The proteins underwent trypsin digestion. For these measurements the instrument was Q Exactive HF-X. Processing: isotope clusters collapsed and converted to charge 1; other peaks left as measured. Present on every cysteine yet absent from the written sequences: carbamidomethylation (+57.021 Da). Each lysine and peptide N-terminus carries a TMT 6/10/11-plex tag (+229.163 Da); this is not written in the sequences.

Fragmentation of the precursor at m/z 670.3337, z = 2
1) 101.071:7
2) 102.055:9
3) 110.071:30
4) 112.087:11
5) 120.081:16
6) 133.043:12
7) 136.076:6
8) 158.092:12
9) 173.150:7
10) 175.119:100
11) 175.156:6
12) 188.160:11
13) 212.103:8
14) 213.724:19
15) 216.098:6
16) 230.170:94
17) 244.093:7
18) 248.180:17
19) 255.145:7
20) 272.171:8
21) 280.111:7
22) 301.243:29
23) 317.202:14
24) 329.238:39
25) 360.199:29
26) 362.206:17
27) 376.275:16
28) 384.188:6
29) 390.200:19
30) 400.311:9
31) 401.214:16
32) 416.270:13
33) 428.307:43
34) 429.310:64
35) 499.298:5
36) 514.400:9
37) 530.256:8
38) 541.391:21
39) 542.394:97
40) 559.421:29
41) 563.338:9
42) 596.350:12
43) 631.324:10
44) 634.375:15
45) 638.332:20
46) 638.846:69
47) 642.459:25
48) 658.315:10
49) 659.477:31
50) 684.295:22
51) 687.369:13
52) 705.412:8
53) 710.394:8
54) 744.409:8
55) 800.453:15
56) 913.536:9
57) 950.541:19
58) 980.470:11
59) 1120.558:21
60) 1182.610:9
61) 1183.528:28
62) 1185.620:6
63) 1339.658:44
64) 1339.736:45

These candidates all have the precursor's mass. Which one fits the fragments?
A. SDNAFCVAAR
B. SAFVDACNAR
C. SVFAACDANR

Candidate C: SVFAACDANR. How many b and y ions does each candidate match? 3 for A, 5 for B and 8 for C.

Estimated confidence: 99%
Peaks accounted for: 112.087 (imm. R-NH3) | 120.081 (imm. F) | 133.043 (imm. C(cam)) | 158.092 (y_1-NH3+) | 175.119 (y_1+) | 230.170 (whole tag) | 317.202 (b_1+) | 360.199 (y_3+) | 416.270 (b_2+) | 563.338 (b_3+) | 634.375 (b_4+) | 705.412 (b_5+) | 980.470 (b_7+) | 1339.658 (p+)